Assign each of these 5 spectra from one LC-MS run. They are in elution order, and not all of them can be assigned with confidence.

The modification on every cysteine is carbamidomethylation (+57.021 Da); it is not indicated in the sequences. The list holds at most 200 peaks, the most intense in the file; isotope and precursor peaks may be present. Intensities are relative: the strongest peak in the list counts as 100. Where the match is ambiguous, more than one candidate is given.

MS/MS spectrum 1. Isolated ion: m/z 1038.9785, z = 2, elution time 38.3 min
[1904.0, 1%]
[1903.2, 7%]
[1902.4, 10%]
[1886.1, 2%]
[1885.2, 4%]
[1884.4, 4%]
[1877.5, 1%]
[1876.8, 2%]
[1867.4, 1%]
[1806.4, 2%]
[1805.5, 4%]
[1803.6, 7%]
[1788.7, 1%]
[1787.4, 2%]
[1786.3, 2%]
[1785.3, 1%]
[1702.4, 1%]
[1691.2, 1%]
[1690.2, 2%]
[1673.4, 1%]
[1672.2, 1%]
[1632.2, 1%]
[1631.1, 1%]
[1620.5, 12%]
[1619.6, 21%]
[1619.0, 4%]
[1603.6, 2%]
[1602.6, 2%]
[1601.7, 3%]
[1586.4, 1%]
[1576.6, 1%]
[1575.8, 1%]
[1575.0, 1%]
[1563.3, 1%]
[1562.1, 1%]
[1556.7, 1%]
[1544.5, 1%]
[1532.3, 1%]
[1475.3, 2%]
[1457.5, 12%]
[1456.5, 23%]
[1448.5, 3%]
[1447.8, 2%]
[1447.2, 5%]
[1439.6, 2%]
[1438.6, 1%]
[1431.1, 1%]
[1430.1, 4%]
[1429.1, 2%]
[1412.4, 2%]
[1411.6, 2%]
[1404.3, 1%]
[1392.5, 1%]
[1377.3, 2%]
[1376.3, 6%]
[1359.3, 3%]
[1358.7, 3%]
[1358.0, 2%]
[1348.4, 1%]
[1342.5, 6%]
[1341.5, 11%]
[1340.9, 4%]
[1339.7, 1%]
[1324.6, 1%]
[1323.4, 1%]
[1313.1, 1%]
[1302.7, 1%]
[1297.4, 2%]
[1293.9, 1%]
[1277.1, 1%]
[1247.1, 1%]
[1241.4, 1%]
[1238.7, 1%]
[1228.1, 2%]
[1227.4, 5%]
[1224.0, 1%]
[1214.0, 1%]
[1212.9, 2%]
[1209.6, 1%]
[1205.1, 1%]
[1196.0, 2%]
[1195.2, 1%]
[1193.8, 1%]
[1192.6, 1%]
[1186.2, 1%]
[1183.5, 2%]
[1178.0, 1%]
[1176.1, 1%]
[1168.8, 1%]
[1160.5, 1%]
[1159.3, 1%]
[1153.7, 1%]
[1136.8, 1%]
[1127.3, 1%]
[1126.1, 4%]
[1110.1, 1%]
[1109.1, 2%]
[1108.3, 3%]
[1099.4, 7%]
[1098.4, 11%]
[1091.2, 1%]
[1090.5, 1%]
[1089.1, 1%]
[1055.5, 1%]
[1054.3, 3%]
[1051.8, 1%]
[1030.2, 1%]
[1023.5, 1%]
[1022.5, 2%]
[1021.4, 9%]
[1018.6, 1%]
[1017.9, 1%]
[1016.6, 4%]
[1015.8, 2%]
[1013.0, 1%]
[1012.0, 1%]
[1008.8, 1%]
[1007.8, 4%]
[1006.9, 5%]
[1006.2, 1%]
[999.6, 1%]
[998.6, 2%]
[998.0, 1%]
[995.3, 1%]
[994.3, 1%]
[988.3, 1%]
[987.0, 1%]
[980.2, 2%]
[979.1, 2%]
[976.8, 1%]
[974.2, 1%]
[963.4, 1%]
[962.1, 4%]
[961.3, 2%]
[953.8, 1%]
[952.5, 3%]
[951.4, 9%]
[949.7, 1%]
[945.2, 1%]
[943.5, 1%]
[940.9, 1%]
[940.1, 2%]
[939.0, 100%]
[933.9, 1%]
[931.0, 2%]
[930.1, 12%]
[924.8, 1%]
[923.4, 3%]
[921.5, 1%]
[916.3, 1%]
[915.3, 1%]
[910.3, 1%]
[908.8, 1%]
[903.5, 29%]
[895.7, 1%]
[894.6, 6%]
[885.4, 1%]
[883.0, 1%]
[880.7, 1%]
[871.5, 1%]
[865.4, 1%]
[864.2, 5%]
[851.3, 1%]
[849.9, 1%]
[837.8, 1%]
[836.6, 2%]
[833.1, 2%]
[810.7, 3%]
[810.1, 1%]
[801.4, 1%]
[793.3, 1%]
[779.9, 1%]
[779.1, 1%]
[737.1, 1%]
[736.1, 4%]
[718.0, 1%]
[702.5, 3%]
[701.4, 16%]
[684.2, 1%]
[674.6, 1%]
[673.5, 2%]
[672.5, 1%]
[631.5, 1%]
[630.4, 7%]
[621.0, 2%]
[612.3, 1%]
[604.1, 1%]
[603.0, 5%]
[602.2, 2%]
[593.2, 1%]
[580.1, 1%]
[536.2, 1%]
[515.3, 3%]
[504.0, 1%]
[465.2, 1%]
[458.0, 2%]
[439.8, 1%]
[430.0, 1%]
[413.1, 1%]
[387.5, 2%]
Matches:
#1 TVAWYDNEM(+15.99)SYAS(+27.99)QLVR (0.85)
#2 something unlisted (0.15)
Ion assignments: {"515.3": "y4", "603.0": "b5-H2O", "604.1": "b5-H2O 13C", "621.0": "b5", "630.4": "y5", "631.5": "y5 13C", "701.4": "y6", "702.5": "y6 13C", "736.1": "b6", "737.1": "b6 13C", "864.2": "y7", "865.4": "y7 13C", "903.5": "y14 2+", "930.1": "y15-H2O 2+ or y15-NH3 2+", "939.0": "y15 2+", "951.4": "y8", "952.5": "y8 13C", "1098.4": "y9", "1099.4": "y9 13C", "1108.3": "b9-H2O", "1227.4": "y10", "1341.5": "y11", "1342.5": "y11 13C", "1359.3": "b11-NH3", "1376.3": "b11", "1377.3": "b11 13C", "1456.5": "y12", "1457.5": "y12 13C", "1601.7": "y13-H2O", "1602.6": "y13-H2O 13C", "1619.6": "y13", "1620.5": "y13 13C", "1803.6": "b15", "1805.5": "y14", "1806.4": "y14 13C", "1902.4": "b16", "1903.2": "b16 13C"}

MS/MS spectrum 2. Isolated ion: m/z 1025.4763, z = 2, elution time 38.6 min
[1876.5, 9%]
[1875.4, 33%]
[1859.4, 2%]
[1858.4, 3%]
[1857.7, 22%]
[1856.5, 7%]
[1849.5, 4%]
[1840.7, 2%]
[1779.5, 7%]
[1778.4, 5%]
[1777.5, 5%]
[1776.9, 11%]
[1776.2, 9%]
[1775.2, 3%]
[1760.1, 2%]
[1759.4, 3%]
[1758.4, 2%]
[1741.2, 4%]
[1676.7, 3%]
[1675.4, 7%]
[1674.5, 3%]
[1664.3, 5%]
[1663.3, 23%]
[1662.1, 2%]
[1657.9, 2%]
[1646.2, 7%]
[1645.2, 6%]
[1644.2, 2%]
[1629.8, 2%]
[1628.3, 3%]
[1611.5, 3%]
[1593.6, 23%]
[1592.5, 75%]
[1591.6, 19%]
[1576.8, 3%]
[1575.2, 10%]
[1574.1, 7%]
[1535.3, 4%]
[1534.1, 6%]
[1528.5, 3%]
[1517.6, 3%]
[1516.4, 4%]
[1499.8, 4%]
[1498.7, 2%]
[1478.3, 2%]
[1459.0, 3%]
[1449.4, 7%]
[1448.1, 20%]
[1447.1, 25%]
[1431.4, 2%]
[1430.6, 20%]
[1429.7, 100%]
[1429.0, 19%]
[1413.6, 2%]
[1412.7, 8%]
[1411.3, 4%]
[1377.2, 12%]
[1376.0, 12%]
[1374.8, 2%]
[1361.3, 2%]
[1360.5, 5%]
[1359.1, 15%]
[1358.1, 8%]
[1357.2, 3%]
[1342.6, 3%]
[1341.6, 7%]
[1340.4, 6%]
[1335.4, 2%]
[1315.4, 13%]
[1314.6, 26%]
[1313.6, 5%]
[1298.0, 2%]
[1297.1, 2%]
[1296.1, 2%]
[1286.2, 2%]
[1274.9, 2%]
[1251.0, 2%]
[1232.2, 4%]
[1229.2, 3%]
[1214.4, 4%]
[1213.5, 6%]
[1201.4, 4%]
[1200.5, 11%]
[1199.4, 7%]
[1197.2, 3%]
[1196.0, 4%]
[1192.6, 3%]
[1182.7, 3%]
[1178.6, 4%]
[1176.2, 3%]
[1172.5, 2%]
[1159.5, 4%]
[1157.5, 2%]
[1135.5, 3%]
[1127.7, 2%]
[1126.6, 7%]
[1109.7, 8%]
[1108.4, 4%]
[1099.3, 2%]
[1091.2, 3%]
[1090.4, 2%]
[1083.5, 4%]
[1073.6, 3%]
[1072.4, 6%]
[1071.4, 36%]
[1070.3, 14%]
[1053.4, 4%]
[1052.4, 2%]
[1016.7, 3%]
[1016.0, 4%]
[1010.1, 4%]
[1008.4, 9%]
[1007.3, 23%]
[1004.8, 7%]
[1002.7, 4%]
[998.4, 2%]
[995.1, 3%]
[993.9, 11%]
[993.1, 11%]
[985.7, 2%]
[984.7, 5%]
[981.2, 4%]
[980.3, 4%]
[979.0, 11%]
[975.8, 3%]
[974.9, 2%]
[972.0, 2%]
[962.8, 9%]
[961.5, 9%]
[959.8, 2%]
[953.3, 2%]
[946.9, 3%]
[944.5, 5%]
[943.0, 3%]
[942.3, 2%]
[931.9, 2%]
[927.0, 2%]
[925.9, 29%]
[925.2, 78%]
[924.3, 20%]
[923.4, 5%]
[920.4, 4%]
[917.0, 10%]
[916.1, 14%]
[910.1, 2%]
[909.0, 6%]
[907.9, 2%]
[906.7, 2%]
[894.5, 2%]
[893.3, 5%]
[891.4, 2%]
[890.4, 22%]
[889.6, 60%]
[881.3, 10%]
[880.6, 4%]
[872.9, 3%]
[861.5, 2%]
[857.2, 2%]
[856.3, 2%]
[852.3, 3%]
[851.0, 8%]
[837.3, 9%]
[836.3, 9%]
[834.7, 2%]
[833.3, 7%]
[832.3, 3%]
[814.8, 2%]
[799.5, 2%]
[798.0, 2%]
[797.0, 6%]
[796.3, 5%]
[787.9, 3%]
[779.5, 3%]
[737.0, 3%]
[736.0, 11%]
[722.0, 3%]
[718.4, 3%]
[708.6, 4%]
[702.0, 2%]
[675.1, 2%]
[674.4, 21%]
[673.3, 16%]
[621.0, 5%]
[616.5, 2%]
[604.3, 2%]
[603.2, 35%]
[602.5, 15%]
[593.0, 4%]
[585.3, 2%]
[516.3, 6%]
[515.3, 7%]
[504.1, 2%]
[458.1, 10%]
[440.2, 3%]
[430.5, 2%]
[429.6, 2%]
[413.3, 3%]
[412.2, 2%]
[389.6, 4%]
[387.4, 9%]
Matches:
#1 TVAWYDNEM(+15.99)SYASQ(+0.98)LVR (0.40)
#2 TVAWYDN(+0.98)EM(+15.99)SYASQLVR (0.15)
#3 something unlisted (0.45)
The fragments leave the site open.
Ion assignments (top candidate): {"440.2": "b4-H2O", "458.1": "b4", "603.2": "y5", "604.3": "y5 13C", "674.4": "y6", "736.0": "b6", "737.0": "b6 13C", "833.3": "b7-NH3", "889.6": "y14 2+", "924.3": "y8", "925.2": "y15 2+", "1053.4": "y9-H2O", "1071.4": "y9", "1072.4": "y9 13C", "1108.4": "b9-H2O", "1200.5": "y10", "1201.4": "y10 13C", "1314.6": "y11", "1315.4": "y11 13C", "1429.7": "y12", "1430.6": "y12 13C", "1516.4": "b13-H2O", "1592.5": "y13", "1593.6": "y13 13C", "1663.3": "b14", "1664.3": "b14 13C", "1857.7": "b16-H2O", "1875.4": "b16", "1876.5": "b16 13C"}

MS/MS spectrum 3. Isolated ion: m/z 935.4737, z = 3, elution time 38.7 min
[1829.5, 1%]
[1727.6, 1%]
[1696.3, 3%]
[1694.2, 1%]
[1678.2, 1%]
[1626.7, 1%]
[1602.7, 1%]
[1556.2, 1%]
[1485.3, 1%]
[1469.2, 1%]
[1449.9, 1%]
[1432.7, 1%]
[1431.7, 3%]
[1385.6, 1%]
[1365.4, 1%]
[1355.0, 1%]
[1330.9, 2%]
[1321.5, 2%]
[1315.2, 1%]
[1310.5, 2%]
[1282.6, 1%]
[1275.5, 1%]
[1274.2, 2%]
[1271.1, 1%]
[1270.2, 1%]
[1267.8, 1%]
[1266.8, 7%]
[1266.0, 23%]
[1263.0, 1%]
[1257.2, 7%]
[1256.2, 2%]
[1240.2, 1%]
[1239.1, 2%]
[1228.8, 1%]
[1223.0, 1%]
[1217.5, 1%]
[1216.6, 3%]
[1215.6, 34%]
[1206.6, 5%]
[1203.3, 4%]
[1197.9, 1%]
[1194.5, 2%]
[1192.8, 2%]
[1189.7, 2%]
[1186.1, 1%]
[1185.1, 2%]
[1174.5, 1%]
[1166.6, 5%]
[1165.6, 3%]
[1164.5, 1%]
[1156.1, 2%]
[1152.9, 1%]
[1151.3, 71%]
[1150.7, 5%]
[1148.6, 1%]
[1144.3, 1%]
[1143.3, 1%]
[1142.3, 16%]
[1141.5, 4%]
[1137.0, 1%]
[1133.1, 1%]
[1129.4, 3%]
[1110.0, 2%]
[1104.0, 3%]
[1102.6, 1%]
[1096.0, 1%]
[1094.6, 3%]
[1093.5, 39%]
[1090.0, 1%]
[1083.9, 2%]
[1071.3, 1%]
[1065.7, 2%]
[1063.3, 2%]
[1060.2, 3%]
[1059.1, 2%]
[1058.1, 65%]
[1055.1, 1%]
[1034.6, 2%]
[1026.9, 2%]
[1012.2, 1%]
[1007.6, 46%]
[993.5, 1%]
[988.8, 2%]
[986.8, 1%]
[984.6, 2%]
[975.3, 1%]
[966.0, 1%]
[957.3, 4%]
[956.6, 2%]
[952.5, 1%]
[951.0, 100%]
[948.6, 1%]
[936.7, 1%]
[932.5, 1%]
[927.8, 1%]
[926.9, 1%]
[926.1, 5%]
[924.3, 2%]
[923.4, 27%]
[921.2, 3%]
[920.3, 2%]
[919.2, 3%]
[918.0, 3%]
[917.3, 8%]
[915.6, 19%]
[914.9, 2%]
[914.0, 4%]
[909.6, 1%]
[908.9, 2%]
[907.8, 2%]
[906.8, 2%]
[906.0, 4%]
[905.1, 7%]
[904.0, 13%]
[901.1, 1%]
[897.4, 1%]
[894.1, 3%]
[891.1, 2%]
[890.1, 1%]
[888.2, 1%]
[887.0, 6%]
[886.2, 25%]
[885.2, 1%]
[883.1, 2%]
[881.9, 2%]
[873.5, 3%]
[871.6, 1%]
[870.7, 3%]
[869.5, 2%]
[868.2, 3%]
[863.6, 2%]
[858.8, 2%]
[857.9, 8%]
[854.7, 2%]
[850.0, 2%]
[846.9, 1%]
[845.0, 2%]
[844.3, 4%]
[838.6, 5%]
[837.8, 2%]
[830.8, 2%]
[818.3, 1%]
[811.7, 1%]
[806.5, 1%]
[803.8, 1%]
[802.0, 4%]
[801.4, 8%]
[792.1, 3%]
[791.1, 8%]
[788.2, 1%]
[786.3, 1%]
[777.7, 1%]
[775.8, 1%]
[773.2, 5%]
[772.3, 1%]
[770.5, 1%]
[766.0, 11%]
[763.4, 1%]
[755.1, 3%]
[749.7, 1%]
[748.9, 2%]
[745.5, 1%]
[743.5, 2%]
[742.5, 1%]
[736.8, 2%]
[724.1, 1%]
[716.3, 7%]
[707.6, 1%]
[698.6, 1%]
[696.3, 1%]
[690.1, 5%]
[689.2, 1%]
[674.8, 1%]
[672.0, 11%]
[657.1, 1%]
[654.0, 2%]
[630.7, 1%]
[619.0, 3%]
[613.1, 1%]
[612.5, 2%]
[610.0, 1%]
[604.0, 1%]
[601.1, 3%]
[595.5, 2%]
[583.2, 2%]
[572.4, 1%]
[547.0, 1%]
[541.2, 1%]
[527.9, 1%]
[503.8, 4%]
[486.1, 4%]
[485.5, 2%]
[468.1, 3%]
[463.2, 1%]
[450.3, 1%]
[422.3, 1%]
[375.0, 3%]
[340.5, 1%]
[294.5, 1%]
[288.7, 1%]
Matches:
#1 SGETEDATIADIAVATNAGQIKTGSLS(+27.99)R (0.35)
#2 SGETEDATIADIAVAT(+27.99)NAGQIKTGSLSR (0.30)
#3 SGETEDATIADIAVATNAGQIKTGS(+27.99)LSR (0.15)
#4 SGETEDATIADIAVATNAGQIKT(+27.99)GSLSR (0.05)
#5 something unlisted (0.15)
The fragments leave the site open.
Ion assignments (top candidate): {"375.0": "b4", "486.1": "b5-H2O", "601.1": "b6-H2O", "619.0": "b6", "690.1": "b7", "716.3": "y14 2+", "766.0": "y15 2+", "791.1": "b8", "792.1": "b8 13C", "801.4": "y16 2+", "857.9": "y17 2+", "886.2": "b9-H2O", "887.0": "b9-H2O 13C", "904.0": "b9", "905.1": "b9 13C", "915.6": "y18 2+", "951.0": "y19 2+", "957.3": "b10-H2O", "1007.6": "y20 2+", "1058.1": "y21 2+", "1093.5": "y22 2+", "1129.4": "b23 2+", "1142.3": "y23-H2O 2+", "1151.3": "y23 2+", "1203.3": "b12", "1215.6": "y24 2+", "1266.0": "y25 2+", "1431.7": "y14", "1432.7": "y14 13C"}

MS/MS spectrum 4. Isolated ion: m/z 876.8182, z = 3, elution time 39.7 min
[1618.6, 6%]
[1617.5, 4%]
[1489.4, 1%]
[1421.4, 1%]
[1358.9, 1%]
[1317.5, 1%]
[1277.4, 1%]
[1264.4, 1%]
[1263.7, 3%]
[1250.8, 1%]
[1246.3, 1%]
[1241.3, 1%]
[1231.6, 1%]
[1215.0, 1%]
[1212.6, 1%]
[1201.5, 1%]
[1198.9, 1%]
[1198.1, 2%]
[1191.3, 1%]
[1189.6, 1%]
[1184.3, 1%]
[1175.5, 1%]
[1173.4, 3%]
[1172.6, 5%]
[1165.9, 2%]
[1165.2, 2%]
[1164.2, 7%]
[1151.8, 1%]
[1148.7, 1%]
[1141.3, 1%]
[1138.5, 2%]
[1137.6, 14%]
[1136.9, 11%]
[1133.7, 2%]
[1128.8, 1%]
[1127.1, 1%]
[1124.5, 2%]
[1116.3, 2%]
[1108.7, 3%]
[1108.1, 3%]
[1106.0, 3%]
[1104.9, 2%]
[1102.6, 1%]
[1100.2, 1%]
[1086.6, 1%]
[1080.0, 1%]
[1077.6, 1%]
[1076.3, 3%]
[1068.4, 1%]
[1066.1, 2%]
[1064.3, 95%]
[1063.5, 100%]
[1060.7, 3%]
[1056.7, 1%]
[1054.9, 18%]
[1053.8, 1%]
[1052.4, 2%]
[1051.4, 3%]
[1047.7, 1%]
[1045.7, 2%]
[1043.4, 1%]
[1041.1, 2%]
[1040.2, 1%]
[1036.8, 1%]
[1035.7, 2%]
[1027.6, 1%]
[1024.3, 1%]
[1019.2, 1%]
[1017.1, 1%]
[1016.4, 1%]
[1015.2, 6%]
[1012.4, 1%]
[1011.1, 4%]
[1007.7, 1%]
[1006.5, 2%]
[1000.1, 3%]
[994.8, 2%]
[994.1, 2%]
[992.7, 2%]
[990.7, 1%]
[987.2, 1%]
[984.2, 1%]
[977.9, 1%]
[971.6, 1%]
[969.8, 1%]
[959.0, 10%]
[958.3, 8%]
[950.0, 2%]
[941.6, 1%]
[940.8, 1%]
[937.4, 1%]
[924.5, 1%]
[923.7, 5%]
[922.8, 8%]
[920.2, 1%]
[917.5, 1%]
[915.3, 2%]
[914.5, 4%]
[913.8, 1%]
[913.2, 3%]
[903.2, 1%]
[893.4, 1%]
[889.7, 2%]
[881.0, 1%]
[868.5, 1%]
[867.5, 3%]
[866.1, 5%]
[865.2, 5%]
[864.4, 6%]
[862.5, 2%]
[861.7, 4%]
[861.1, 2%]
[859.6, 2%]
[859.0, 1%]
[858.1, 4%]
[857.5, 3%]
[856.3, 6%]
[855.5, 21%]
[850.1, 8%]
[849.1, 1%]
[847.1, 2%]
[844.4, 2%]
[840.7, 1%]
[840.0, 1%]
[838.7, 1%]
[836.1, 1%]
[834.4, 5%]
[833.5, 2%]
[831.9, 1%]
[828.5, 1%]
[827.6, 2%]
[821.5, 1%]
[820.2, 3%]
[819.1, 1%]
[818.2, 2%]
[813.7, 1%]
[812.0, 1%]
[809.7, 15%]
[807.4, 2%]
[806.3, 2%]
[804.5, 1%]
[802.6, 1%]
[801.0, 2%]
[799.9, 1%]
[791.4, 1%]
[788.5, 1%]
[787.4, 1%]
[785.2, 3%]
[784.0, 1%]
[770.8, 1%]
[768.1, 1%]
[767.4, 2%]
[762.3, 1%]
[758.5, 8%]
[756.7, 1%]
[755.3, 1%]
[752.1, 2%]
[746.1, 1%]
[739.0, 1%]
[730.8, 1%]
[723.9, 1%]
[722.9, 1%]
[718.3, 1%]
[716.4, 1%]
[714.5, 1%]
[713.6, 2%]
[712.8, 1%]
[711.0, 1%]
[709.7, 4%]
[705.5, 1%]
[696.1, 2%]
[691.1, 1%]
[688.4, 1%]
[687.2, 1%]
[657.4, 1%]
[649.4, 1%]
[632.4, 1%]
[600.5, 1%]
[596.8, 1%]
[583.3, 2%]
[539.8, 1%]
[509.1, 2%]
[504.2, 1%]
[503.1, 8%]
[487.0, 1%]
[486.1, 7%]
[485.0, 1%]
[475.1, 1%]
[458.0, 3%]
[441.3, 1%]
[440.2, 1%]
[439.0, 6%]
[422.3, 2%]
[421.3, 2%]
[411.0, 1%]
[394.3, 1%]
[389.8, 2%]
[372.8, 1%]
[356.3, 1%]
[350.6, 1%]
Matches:
#1 IGNAM(+15.99)PLANIPVGTVIHNIET(+27.99)KPGK (0.75)
#2 IGNAM(+15.99)PLANIPVGTVIHNIETK(+27.99)PGK (0.05)
#3 something unlisted (0.20)
The fragments leave the site open.
Ion assignments (top candidate): {"458.0": "y8 2+", "503.1": "b5", "504.2": "b5 13C", "758.5": "y21 3+", "809.7": "y15 2+", "858.1": "b17 2+", "866.1": "y16 2+", "914.5": "y8", "915.3": "y8 13C", "959.0": "y18 2+", "1015.2": "y19 2+", "1051.4": "y9", "1054.9": "y20-H2O 2+", "1063.5": "y20 2+", "1108.7": "b11", "1137.6": "y21 2+", "1172.6": "y22 2+", "1263.7": "y11"}

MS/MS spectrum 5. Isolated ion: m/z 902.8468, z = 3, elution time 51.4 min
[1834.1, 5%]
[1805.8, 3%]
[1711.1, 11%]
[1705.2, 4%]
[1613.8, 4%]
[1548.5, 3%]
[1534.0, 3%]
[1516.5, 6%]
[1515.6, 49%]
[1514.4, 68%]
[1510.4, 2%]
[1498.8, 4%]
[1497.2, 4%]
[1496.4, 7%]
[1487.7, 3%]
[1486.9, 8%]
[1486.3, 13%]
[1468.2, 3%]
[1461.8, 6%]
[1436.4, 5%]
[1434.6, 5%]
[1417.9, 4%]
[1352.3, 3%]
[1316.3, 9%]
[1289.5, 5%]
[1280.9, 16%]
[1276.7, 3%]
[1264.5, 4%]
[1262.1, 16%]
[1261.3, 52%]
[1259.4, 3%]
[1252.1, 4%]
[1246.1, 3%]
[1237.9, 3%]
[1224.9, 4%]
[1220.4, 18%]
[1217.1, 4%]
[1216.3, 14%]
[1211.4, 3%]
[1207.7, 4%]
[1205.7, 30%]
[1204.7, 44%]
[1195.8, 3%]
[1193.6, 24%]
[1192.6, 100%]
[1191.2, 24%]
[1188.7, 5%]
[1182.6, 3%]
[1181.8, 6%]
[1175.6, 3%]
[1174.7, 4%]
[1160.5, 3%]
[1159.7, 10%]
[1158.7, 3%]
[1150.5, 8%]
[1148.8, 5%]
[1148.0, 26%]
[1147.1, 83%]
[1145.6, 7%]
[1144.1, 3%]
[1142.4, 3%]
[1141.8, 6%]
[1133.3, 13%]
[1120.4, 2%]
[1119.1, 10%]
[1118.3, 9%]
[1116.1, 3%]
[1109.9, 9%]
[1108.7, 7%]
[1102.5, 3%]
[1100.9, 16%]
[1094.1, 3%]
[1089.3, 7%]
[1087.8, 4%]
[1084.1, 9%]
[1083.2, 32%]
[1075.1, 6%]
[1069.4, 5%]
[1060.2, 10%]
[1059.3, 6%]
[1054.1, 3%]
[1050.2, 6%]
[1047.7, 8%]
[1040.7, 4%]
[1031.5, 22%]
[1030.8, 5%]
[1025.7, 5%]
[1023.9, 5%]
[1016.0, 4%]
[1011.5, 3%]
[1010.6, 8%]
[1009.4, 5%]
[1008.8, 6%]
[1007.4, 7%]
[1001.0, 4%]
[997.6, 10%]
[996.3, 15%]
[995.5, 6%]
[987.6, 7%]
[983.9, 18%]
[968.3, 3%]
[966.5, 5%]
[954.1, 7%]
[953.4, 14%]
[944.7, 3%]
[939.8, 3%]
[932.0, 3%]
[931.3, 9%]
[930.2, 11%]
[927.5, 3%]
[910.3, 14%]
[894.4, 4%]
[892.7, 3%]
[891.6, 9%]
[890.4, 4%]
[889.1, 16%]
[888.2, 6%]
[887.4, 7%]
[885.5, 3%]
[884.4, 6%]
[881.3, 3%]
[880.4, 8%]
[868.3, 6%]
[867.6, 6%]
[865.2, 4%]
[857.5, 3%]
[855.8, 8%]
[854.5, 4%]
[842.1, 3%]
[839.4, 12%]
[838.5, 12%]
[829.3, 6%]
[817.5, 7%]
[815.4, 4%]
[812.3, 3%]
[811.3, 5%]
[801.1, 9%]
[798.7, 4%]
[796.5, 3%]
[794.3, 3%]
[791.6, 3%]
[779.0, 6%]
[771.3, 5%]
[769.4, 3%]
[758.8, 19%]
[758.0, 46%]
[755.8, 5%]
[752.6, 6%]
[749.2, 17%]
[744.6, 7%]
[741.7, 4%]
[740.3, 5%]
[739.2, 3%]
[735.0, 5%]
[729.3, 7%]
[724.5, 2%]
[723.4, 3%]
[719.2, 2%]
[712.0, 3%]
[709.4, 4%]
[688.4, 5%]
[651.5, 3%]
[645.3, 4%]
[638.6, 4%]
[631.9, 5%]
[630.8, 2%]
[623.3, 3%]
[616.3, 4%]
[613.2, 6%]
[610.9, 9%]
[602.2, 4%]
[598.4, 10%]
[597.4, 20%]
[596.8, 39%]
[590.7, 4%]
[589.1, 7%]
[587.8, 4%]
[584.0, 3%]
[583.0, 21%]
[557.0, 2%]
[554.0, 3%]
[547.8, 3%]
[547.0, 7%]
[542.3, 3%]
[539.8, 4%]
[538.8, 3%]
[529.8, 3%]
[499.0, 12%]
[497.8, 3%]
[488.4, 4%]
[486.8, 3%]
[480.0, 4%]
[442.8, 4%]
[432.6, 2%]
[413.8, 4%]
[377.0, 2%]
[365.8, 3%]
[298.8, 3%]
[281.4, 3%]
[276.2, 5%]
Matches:
#1 GKLDGAAQRVPVPTGS(+27.99)LTELVTVLEK (0.60)
#2 GKLDGAAQRVPVPT(+27.99)GSLTELVTVLEK (0.25)
#3 something unlisted (0.15)
The fragments leave the site open.
Ion assignments (top candidate): {"276.2": "y2", "499.0": "b10 2+", "542.3": "b6", "596.8": "b12 2+", "613.2": "b7", "688.4": "y6", "758.0": "y14 2+", "838.5": "b17 2+", "889.1": "b18 2+", "930.2": "y8", "953.4": "b19 2+", "983.9": "y18 2+", "996.3": "b10", "1031.5": "y9", "1047.7": "y19 2+", "1083.2": "y20 2+", "1100.9": "b22-H2O 2+", "1119.1": "y21 2+", "1147.1": "y22 2+", "1159.7": "b23 2+", "1192.6": "b12", "1193.6": "b12 13C", "1204.7": "y23 2+", "1216.3": "b24 2+", "1261.3": "y24 2+", "1280.9": "b25 2+", "1289.5": "b13", "1316.3": "y25-H2O 2+ or y12", "1514.4": "y14", "1613.8": "y15"}

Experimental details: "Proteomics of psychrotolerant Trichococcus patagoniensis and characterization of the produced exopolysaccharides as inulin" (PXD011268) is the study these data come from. Sample source (organism): Trichococcus patagoniensis. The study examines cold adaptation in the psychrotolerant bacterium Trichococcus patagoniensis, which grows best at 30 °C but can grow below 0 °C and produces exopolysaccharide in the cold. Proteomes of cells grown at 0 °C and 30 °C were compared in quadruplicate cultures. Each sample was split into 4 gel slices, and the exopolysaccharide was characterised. Sample conditions: strain: DSM 18806T; material: cells; treatment: growth at 0 °C; extract: French press lysate, in-gel tryptic digest; fraction: gel slice c. Proteins were digested with trypsin. Instrument used: LTQ Orbitrap. Fragmentation used: CID. MS2 resolution: low (0.5 m/z tolerance).